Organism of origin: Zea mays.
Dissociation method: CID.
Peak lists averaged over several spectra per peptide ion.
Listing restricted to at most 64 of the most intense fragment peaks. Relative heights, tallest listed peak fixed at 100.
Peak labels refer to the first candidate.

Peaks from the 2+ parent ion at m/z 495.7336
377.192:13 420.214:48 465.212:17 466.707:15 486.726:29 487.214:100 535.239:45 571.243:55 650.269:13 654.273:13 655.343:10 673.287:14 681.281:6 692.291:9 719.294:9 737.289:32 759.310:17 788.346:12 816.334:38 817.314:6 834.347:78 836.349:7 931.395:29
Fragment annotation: 420.214 = y4; 535.239 = y5 +D; 650.269 = y6 +D; 737.289 = y7 +S; 834.347 = y8 +P; 571.243 = b5; 759.310 = b7 +TS; 816.334 = b8 +G; 719.294 = y7-H2O; 817.314 = y8-NH3; 654.273 = b6-H2O; 788.346 = a8; 486.726 = precursor-H2O 2+; 487.214 = precursor-NH3 2+
Interpretation: RPSDDTSGR (confidence 99%)
Molecular formula: C37H63N15O17; Calculated mass: 989.4526 Da; Bond coverage: 7 of 8